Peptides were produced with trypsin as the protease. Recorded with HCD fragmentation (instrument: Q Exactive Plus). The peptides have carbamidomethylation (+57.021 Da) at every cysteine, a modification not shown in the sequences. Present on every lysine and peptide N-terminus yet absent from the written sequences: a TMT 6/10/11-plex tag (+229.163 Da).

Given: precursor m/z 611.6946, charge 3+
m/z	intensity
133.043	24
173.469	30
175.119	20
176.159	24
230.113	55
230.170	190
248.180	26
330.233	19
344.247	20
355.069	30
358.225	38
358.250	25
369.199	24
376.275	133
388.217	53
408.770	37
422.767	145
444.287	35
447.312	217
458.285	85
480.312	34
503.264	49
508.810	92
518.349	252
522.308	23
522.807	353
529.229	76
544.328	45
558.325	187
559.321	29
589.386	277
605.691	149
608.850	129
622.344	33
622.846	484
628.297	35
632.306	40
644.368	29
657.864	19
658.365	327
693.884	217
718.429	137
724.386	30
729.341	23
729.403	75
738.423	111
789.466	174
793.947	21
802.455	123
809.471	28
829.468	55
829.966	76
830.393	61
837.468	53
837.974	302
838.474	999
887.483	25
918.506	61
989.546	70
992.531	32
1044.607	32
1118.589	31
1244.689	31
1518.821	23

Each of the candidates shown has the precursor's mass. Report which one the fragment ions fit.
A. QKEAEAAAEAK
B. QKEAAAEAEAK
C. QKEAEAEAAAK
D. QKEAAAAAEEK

Option C.

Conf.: 99%
Ion assignments:
* 230.170 = intact tag
* 330.233 = a1
* 358.225 = b1
* 358.250 = b2 2+
* 376.275 = y1
* 422.767 = b3 2+
* 447.312 = y2
* 458.285 = b4 2+
* 518.349 = y3
* 522.807 = b5 2+
* 558.325 = b6 2+
* 589.386 = y4
* 605.691 = precursor-H2O 3+
* 622.846 = b7 2+
* 658.365 = b8 2+
* 693.884 = b9 2+
* 718.429 = y5
* 729.403 = b10 2+
* 738.423 = y10 2+
* 789.466 = y6
* 918.506 = y7
* 989.546 = y8
* 1044.607 = b5
* 1118.589 = y9
* 1244.689 = b7